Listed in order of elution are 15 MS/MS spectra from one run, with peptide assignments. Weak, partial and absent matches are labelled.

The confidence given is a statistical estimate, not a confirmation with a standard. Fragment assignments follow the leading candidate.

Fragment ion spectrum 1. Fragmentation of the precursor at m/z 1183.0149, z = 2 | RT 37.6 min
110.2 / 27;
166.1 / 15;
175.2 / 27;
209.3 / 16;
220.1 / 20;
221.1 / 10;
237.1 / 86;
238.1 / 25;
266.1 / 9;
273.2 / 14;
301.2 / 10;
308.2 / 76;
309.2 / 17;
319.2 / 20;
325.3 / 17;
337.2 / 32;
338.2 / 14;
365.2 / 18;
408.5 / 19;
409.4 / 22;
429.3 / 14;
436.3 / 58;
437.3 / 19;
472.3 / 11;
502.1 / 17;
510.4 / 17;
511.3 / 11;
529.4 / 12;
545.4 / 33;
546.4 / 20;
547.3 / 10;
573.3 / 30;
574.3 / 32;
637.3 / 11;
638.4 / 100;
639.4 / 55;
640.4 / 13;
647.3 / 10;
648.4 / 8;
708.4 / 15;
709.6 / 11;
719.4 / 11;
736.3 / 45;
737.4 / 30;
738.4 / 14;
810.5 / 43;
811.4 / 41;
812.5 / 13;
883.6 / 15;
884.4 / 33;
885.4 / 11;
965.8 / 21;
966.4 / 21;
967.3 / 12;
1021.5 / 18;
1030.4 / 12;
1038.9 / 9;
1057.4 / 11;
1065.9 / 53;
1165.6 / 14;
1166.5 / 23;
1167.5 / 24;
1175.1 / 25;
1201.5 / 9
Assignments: 110.2 [Imm-H]; 175.2 [y1]; 209.3 [a2]; 237.1 [b2]; 308.2 [b3]; 436.3 [b4]; 437.3 [b4 iso1]; 510.4 [y4]; 573.3 [b5]; 638.4 [y5]; 639.4 [y5 iso1]; 708.4 [a6]; 719.4 [b6-17]; 736.3 [b6]; 810.5 [y7]; 883.6 [b7]; 1165.6 [y11]
Peptide call: VHAQHYFSDDNGSD[Dehydrated]GDKTYAR
Certainty: less likely
Other contenders: VHAQHYFSDDNGS[Dehydrated]DGDKTYAR - less likely; VHAQHYFSDD[Dehydrated]NGSDGDKTYAR - less likely; VHAQHYFSD[Dehydrated]DNGSDGDKTYAR - less likely

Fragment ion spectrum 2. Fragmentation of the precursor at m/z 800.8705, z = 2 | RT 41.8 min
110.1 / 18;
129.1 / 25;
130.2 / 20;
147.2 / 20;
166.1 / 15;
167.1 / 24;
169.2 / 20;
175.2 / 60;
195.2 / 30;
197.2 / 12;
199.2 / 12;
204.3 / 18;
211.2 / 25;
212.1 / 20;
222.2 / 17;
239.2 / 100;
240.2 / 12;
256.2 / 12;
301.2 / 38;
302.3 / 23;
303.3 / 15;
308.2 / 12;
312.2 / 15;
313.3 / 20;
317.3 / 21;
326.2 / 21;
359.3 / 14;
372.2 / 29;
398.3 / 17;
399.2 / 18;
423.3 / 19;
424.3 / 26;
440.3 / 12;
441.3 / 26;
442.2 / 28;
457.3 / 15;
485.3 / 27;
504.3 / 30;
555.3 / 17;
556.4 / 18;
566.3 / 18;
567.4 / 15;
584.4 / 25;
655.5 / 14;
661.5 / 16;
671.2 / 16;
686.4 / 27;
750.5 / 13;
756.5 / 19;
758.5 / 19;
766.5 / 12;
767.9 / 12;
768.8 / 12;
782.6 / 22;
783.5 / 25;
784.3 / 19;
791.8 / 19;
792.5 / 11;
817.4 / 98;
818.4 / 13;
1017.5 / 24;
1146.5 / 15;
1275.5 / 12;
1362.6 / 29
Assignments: 110.1 [Imm-H]; 175.2 [y1]; 211.2 [a2]; 239.2 [b2]; 303.3 [y2]; 308.2 [b3-18]; 326.2 [b3]; 441.3 [b8^2]; 504.3 [y3-17]; 566.3 [b5-18]; 584.4 [b5]; 671.2 [b6]; 750.5 [y12^2]; 791.8 [precursor-18^2]; 817.4 [y6]; 818.4 [y6 iso1]; 1017.5 [y8]; 1146.5 [y9]; 1275.5 [y10]; 1362.6 [y11]
Peptide call: THSEESLPQAW[Dioxidation]QR
Certainty: highly likely
PTMs: dioxidation on W11 | Share of listed intensity explained: 41%

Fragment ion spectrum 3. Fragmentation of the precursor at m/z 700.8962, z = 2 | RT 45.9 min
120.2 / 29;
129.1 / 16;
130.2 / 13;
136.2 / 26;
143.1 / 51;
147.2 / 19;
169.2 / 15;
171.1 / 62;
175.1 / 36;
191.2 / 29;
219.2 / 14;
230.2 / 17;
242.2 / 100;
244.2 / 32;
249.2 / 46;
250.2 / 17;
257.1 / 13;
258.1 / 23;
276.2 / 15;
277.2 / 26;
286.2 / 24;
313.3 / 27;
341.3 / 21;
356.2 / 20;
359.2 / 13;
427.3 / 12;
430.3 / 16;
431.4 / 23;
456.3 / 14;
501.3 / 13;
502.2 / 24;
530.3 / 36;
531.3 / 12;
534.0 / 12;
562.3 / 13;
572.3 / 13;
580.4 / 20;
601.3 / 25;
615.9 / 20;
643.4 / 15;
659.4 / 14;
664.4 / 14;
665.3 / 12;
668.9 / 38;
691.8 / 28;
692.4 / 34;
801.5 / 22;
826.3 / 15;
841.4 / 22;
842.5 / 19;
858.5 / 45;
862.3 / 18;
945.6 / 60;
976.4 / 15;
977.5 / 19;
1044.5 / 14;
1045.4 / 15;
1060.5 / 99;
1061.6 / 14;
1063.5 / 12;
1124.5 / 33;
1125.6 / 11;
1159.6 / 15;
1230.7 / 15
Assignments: 143.1 [a2]; 171.1 [b2]; 175.1 [y1]; 242.2 [b3]; 313.3 [a4]; 341.3 [b4]; 431.4 [y3]; 456.3 [b5]; 530.3 [y4]; 531.3 [y4 iso1]; 572.3 [a7]; 580.4 [y11^2]; 601.3 [y5]; 615.9 [y12^2]; 692.4 [precursor-18^2]; 801.5 [y7]; 858.5 [y8]; 945.6 [y9]; 1060.5 [y10]; 1061.6 [y10 iso1]; 1159.6 [y11]; 1230.7 [y12]
Peptide call: AVAVDSGVTAVAK[Carbamidomethyl]R
Certainty: more likely than not

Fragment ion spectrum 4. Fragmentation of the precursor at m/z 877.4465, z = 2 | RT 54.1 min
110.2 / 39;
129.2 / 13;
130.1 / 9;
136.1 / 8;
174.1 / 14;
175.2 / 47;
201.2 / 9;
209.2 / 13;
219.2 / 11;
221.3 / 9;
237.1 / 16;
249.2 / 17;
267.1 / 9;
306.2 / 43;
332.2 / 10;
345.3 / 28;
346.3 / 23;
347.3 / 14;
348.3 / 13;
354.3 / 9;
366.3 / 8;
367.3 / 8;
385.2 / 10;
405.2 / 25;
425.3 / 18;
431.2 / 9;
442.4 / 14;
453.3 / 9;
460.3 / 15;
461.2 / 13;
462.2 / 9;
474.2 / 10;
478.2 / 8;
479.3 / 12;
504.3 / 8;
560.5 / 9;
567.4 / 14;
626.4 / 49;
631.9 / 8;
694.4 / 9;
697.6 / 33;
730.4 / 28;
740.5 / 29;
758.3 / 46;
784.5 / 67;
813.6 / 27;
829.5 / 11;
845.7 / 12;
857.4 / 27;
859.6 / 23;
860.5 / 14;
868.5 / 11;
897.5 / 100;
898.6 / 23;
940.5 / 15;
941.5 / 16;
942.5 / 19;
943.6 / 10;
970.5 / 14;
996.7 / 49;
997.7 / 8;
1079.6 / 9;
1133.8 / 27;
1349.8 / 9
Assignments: 110.2 [Imm-H]; 175.2 [y1]; 306.2 [b2]; 345.3 [y3]; 405.2 [b3]; 425.3 [y4-17]; 442.4 [y4]; 474.2 [b4-18]; 567.4 [y11^2]; 626.4 [y6]; 631.9 [y12^2]; 697.6 [y7]; 730.4 [a6]; 758.3 [b6]; 784.5 [y8]; 829.5 [a7]; 857.4 [b7]; 868.5 [precursor-18^2]; 897.5 [y9]; 898.6 [y9 iso1]; 942.5 [a8]; 970.5 [b8]; 996.7 [y10]; 997.7 [y10 iso1]; 1133.8 [y11]; 1349.8 [y13]
Peptide call: SW[Dioxidation]VSEHVLSAPSPAVR
Certainty: highly likely
PTMs: dioxidation on W2 | Share of listed intensity explained: 62%

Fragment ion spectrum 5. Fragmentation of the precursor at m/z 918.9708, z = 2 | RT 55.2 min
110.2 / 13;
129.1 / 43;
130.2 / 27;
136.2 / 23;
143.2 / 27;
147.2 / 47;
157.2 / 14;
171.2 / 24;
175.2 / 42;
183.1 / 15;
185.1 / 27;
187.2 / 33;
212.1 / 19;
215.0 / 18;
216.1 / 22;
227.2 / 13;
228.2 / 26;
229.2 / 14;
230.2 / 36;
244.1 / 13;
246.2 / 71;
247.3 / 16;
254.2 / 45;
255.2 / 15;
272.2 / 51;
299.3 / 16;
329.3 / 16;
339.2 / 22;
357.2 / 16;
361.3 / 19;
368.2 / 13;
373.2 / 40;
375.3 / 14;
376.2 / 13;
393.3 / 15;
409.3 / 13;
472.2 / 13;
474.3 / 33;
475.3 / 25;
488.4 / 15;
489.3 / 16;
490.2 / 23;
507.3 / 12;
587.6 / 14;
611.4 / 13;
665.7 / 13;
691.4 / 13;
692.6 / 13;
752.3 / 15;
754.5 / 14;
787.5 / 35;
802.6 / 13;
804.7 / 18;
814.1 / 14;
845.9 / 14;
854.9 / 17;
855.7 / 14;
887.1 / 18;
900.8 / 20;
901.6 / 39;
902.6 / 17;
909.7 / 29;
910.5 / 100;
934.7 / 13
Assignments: 129.1 [y1-18]; 136.2 [Imm-Y]; 147.2 [y1]; 212.1 [b2-18]; 228.2 [y2-18]; 230.2 [b2]; 246.2 [y2]; 361.3 [y3]; 375.3 [b3-18]; 393.3 [b3]; 489.3 [b4-17]; 490.2 [y4]; 691.4 [y6]; 901.6 [y8]; 902.6 [y8 iso1]; 909.7 [precursor-18^2]; 910.5 [precursor-17^2]
Peptide call: QTYILC[Carbamidomethyl]RPLSNEDVK isolated at M+1
Certainty: almost certain
PTMs: carbamidomethylation on C6 | Share of listed intensity explained: 37%

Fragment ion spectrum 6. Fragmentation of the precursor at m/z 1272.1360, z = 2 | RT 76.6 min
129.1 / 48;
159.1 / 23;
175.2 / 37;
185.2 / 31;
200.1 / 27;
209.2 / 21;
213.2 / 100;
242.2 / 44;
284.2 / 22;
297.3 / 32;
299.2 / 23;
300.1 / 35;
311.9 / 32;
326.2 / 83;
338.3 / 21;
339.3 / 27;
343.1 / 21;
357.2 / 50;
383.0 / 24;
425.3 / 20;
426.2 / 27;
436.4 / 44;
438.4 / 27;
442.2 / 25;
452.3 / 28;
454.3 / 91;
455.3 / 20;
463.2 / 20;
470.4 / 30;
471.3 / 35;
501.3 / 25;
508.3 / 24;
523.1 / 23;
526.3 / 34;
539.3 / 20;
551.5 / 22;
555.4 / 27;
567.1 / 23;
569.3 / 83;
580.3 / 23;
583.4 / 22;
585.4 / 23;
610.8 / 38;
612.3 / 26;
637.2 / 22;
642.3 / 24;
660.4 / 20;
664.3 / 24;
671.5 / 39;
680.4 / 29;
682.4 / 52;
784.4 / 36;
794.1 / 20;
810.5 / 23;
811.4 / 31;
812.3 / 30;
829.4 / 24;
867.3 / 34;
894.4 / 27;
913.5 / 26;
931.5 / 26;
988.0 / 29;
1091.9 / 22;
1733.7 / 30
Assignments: 175.2 [y1]; 185.2 [a2]; 213.2 [b2]; 242.2 [a3]; 338.3 [y2]; 339.3 [b4-18]; 357.2 [b4]; 454.3 [b5]; 455.3 [b5 iso1]; 501.3 [y3]; 569.3 [b6]; 664.3 [b7-18]; 671.5 [y5]; 682.4 [b7]; 784.4 [y6]; 810.5 [b8]; 867.3 [y14^2]; 913.5 [y7]; 931.5 [y15^2]; 988.0 [y16^2]; 1733.7 [y14]
Peptide call: IVGSPDLKPETSESW[Trp->Kynurenin]ELGLYYR
Certainty: more likely than not

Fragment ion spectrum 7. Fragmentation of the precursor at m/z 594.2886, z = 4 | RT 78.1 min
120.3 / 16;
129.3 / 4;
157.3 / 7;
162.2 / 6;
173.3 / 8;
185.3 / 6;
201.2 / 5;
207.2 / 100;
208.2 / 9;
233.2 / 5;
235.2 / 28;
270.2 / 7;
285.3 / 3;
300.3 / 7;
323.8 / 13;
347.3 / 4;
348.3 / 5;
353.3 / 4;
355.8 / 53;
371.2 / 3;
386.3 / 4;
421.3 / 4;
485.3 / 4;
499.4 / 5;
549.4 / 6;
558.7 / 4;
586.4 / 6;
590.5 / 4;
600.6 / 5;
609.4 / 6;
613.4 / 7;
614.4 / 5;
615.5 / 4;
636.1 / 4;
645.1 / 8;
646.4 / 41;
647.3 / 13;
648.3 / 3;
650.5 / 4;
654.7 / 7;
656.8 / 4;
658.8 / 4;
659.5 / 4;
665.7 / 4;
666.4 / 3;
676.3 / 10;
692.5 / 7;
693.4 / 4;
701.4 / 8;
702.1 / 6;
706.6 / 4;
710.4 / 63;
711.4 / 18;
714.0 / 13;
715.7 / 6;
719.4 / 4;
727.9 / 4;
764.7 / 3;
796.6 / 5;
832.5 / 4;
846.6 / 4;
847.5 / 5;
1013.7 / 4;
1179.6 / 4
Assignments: 120.3 [Imm-F]; 157.3 [y1-18]; 207.2 [a2]; 235.2 [b2]; 348.3 [b3]; 355.8 [y5^2]; 485.3 [y3]; 590.5 [y10^2]; 613.4 [y4]; 646.4 [b11^2]; 654.7 [y11^2]; 676.3 [y17^3]; 710.4 [y5]; 711.4 [y5 iso1]; 714.0 [y18^3]; 796.6 [y13^2]; 832.5 [b15^2]; 1013.7 [y17^2]; 1179.6 [y10]
Peptide call: SFIADFTHFKPGDTVPQM[Oxidation]YR isolated at M+1
Certainty: almost certain
PTMs: oxidation on M18 | Share of listed intensity explained: 62%

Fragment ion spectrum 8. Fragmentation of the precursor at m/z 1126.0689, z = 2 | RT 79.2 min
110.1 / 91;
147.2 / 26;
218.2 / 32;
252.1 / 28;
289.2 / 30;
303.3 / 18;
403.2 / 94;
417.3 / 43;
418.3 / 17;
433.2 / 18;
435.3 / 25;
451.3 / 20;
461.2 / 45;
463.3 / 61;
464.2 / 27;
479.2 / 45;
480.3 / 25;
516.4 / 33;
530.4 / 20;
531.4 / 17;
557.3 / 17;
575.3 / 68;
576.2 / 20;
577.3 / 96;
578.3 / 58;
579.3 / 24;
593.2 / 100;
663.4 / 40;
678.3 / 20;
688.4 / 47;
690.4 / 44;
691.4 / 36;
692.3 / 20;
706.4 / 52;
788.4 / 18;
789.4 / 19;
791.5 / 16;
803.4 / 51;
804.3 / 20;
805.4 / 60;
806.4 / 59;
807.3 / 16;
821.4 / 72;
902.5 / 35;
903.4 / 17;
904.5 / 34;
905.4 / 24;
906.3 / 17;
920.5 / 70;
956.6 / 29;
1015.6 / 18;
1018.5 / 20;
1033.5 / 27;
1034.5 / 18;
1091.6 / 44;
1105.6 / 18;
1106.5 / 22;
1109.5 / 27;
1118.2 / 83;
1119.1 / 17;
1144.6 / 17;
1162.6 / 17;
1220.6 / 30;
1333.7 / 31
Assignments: 147.2 [y1]; 575.3 [b5-18]; 576.2 [b5-18 iso1]; 579.3 [y5]; 593.2 [b5]; 678.3 [a6]; 706.4 [b6]; 788.4 [b7-17]; 791.5 [y7]; 805.4 [b7]; 902.5 [b8]; 903.4 [b8 iso1]; 904.5 [y8]; 905.4 [y8 iso1]
Peptide call: MMC[Carbamidomethyl]GLLVPTSGQALVLGM[Oxidation]DLK isolated at M+1
Certainty: highly likely
PTMs: carbamidomethylation on C3 and oxidation on M18 | Share of listed intensity explained: 22%

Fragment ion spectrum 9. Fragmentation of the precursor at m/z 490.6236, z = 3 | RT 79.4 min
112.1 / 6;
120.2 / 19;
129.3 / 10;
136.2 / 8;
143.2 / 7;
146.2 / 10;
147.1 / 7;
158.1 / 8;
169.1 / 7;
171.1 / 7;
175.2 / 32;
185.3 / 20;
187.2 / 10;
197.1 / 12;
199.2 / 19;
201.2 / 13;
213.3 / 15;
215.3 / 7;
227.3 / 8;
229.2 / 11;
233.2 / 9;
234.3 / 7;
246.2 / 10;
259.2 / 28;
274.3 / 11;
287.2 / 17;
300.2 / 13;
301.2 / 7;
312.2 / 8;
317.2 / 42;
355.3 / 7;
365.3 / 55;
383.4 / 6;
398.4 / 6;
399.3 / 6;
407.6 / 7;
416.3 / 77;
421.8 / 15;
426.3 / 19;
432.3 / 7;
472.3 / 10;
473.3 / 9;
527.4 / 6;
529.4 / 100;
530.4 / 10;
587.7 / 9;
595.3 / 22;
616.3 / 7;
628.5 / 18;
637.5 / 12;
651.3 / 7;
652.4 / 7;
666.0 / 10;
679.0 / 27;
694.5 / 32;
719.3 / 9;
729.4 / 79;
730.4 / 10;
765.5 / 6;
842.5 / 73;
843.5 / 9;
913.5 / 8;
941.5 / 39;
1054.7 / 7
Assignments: 112.1 [a1]; 120.2 [Imm-F]; 158.1 [y1-17]; 169.1 [a2]; 175.2 [y1]; 197.1 [b2]; 229.2 [y2-17]; 246.2 [y2]; 300.2 [y3-17]; 317.2 [y3]; 365.3 [b6^2]; 416.3 [y4]; 421.8 [b7^2]; 529.4 [y5]; 530.4 [y5 iso1]; 628.5 [y6]; 637.5 [y11^2]; 666.0 [y12^2]; 729.4 [b6]; 730.4 [b6 iso1]; 842.5 [b7]; 843.5 [b7 iso1]; 941.5 [b8]; 1054.7 [b9]
Peptide call: [Delta:H(2)C(2)]-IGNRFDLVLVAAR
Certainty: more likely than not

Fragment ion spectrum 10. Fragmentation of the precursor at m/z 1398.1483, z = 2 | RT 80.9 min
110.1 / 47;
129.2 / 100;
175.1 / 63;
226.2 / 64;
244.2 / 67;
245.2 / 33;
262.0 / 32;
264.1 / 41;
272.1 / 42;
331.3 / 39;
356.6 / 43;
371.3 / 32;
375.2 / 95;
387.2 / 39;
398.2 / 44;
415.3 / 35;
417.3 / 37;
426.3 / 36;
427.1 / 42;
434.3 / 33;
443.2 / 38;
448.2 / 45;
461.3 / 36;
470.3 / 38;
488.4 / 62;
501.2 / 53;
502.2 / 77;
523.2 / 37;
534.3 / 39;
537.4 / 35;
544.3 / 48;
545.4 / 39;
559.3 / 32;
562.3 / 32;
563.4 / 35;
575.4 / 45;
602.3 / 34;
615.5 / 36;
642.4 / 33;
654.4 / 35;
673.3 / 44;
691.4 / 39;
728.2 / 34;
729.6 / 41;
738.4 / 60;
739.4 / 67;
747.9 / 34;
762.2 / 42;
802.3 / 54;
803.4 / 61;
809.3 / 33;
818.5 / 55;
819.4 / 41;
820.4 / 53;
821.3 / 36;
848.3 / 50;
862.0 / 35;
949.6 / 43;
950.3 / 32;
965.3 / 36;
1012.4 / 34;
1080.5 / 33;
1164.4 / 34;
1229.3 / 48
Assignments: 175.1 [y1]; 375.2 [b3]; 417.3 [y3]; 470.3 [b4-18]; 488.4 [b4]; 545.4 [y4]; 575.4 [b5]; 673.3 [y5]; 738.4 [b6]; 809.3 [b7]; 949.6 [y7]; 1080.5 [b10-18]
Peptide call: MDKLSYASDSSTSAWNTYLQQIER isolated at M+1
Certainty: more likely than not

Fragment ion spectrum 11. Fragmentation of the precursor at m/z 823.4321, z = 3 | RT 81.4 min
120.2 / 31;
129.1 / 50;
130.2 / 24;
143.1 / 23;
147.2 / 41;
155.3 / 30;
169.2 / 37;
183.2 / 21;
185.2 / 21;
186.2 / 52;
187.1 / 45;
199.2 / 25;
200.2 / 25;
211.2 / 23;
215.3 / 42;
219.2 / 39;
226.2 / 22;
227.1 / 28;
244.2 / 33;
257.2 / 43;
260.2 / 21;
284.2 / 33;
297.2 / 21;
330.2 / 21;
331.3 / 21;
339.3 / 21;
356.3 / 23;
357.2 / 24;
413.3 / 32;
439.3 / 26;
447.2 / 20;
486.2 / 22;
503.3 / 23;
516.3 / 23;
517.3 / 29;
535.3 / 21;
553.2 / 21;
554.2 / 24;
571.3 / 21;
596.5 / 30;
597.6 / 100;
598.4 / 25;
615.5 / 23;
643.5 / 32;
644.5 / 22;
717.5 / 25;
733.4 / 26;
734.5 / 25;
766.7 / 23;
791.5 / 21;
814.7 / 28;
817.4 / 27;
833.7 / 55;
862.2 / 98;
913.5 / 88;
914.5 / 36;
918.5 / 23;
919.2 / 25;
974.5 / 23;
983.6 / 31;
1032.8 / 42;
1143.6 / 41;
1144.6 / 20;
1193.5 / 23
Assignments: 129.1 [y1-18]; 147.2 [y1]; 186.2 [b2]; 257.2 [b3]; 357.2 [y3-18]; 486.2 [b5-17]; 503.3 [b5]; 597.6 [b13-18^2]; 717.5 [y6]; 833.7 [y16^2]; 862.2 [y17^2]; 913.5 [y8]; 914.5 [y8 iso1]; 918.5 [y18^2]; 1032.8 [y20^2]; 1143.6 [y10]; 1144.6 [y10 iso1]
Peptide call: GQAM[Oxidation]VEIGPGLAALTEPVGERLDK isolated at M+1
Certainty: almost certain
PTMs: oxidation on M4 | Share of listed intensity explained: 39%

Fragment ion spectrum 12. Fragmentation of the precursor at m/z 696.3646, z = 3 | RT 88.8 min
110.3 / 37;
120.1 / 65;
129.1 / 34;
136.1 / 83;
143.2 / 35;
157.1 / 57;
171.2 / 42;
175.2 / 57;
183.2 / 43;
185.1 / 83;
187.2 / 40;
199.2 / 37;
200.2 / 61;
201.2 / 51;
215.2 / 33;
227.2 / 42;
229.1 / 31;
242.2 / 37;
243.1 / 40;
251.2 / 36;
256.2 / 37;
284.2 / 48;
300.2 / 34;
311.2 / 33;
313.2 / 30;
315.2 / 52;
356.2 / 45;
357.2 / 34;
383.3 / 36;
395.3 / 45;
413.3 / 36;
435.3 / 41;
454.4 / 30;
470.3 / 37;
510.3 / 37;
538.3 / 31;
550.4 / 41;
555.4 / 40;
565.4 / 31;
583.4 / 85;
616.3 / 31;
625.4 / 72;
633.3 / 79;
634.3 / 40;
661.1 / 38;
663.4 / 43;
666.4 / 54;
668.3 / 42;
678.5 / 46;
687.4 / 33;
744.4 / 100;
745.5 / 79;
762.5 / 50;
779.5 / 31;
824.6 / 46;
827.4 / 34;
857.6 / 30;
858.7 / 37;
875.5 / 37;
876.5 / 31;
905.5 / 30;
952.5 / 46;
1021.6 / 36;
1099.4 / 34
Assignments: 136.1 [Imm-Y]; 157.1 [a2 or y1-18]; 175.2 [y1]; 185.1 [b2]; 242.2 [b3]; 395.3 [y3]; 454.4 [y8^2]; 510.3 [y4]; 666.4 [y6]; 779.5 [y7]; 1021.6 [y9]
Peptide call: LAGLQTNPDGVLELGVDYGR
Certainty: highly likely
PTMs: none | Share of listed intensity explained: 19%

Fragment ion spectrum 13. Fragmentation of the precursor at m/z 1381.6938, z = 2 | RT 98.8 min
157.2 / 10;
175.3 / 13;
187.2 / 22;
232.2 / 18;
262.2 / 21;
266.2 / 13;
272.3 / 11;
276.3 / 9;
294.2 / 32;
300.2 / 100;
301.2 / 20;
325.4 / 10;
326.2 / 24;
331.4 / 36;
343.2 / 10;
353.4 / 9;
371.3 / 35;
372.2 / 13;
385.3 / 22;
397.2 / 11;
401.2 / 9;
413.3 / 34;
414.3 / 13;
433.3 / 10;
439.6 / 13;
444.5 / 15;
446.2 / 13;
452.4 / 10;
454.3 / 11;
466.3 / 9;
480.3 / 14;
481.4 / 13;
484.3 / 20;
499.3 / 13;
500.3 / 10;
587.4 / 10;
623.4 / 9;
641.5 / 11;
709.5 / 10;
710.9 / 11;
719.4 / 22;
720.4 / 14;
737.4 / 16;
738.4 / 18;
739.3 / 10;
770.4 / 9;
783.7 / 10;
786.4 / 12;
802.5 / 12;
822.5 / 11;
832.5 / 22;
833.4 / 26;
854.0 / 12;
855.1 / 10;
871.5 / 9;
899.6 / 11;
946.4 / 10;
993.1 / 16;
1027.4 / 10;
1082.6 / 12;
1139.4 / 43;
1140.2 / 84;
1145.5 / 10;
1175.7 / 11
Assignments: 175.3 [y1]; 187.2 [b2]; 232.2 [y2]; 272.3 [a3]; 300.2 [b3]; 331.4 [y3]; 385.3 [a4]; 413.3 [b4]; 414.3 [b4 iso1]; 446.2 [y4]; 466.3 [b5-18]; 484.3 [b5]; 719.4 [y7]; 832.5 [y8]; 899.6 [y17^2 or b17-18^2]; 1082.6 [y10]; 1139.4 [y21^2]
Peptide call: DALLAPPVWQEGGSWAHILGTDDVGR isolated at M+2
Certainty: almost certain
PTMs: none | Share of listed intensity explained: 38%

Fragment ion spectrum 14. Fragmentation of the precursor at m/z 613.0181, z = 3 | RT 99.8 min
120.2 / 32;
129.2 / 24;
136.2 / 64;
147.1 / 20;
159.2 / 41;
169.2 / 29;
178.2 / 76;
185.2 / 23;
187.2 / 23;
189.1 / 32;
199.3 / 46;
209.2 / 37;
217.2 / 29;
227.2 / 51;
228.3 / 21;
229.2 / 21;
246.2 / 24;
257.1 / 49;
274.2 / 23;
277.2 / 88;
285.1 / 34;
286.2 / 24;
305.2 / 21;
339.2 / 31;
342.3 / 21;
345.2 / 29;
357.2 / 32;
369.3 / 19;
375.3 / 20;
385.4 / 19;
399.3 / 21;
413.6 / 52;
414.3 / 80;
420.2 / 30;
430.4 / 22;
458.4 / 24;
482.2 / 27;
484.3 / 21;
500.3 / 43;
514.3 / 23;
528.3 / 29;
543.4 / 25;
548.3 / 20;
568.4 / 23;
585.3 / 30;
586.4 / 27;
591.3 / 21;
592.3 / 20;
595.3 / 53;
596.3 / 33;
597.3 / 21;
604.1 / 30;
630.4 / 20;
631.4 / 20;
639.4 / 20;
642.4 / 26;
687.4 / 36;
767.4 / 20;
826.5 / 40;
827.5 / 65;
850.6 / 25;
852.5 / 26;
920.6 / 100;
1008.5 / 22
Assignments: 129.2 [y1-18]; 147.1 [y1]; 159.2 [Imm-W]; 187.2 [y2-17]; 189.1 [b2]; 257.1 [y3-18]; 357.2 [b3-18 or y4-17]; 375.3 [b3]; 528.3 [y6]; 585.3 [b5]; 639.4 [y7-17]; 826.5 [b7]
Peptide call: STWLPLQLLQQGPVAGK isolated at M+1
Certainty: more likely than not

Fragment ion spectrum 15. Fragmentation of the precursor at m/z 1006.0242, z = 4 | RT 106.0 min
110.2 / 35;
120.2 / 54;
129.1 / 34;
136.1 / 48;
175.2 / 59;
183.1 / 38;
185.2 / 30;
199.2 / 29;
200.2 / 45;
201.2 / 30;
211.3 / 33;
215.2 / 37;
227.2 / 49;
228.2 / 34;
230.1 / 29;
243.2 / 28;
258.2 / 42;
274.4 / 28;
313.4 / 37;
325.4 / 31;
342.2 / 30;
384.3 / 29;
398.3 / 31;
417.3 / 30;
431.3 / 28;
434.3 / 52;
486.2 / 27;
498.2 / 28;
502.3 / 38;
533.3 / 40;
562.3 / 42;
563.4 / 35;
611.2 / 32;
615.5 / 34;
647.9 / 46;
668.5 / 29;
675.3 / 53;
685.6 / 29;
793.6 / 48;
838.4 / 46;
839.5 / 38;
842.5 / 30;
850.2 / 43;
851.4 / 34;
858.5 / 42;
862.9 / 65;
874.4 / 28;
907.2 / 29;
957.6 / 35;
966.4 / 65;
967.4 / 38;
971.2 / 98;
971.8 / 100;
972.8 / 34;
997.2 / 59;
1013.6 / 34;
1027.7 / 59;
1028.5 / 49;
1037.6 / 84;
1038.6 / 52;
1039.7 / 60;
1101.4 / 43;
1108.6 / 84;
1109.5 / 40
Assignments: 110.2 [Imm-H]; 120.2 [Imm-F]; 136.1 [Imm-Y]; 175.2 [y1]; 243.2 [b2-18]; 398.3 [b3]; 417.3 [y4-17]; 434.3 [y4]; 562.3 [y5]; 668.5 [y12^2]; 675.3 [y6]; 685.6 [b18^3]; 793.6 [b14^2]; 838.4 [y7]; 850.2 [b15^2]; 874.4 [b7-17]; 907.2 [b16^2]; 966.4 [y8]; 967.4 [y8 iso1]; 971.2 [b17^2]; 1027.7 [b18^2]; 1037.6 [y9]; 1038.6 [y9 iso1]; 1101.4 [b19^2]; 1108.6 [y10]; 1109.5 [y10 iso1]
Peptide call: LM[Oxidation]HIHENRPGVLTALNQIFAEQGVNIAAQYLQTSAR isolated at M+1
Certainty: less likely
Other contenders: LM[Oxidation]HIHENRPGVLTALNQIFAEQGVN[Deamidated]IAAQYLQTSAR - less likely; LM[Oxidation]HIHENRPGVLTALNQIFAEQ[Deamidated]GVNIAAQYLQTSAR - less likely; LM[Oxidation]HIHENRPGVLTALN[Deamidated]QIFAEQGVNIAAQYLQTSAR - less likely

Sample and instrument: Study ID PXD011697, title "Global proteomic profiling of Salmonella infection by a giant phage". Recorded for this sample: organism: Salmonella enterica serovar Typhimurium; material: cells; medium: M9CA medium with glucose. The digestion used trypsin. The data come from Orbitrap Fusion Lumos. MS2 resolution: low (0.5 m/z tolerance).